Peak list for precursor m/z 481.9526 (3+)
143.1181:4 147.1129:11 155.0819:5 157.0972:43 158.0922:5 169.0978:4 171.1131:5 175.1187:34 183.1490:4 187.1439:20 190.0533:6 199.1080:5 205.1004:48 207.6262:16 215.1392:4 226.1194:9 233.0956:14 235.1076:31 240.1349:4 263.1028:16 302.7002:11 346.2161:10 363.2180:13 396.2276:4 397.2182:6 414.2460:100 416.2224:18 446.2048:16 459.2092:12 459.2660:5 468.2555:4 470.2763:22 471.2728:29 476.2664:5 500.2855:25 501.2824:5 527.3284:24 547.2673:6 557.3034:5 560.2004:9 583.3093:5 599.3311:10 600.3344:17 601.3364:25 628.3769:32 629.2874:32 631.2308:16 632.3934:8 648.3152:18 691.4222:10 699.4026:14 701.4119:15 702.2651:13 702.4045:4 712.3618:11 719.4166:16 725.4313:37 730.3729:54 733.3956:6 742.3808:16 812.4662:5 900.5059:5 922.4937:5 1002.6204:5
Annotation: y1 +R at 175.1187; y4 +PAA at 414.2460; y4(2+) at 207.6262; y5 +L at 527.3284; y6 +T at 628.3769; y7 +P at 725.4313; y7(2+) at 363.2180; y8 +S at 812.4662; b5 at 632.3934; b6 +S at 719.4166; b8(2+) +PT at 459.2660; y1-NH3 at 158.0922; y4-NH3 at 397.2182; b6-H2O at 701.4119; a6 at 691.4222; PAA internal at 240.1349
Proposed sequence: RKTVFSPTLPAAR
Confidence: very high, 99%
Modifications: none | Calculated mass: 1442.8358 Da | Mass error: +0.1 ppm | Matched intensity: 33% | Species: Homo sapiens

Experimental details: Taxonomy: Homo sapiens. Virotrap traps protein complexes inside HIV-1 GAG-based virus-like particles released from HEK293T cells, avoiding cell lysis. Particles were purified and analysed by LC-MS/MS for several GAG-bait fusions (A20 with and without TNF, FADD, MYD88, NEMO, RNF41, TANK) against 19 unrelated control experiments. Small-molecule targets were also trapped using a GAG-eDHFR bait with methotrexate-linked simvastatin, tamoxifen or reversine versus DMSO. Recorded for this sample: strain: HEK293T; material: virus-like particles; genotype: GAG-unrelated bait (control). For digestion, trypsin was used. Peptides were fragmented with HCD.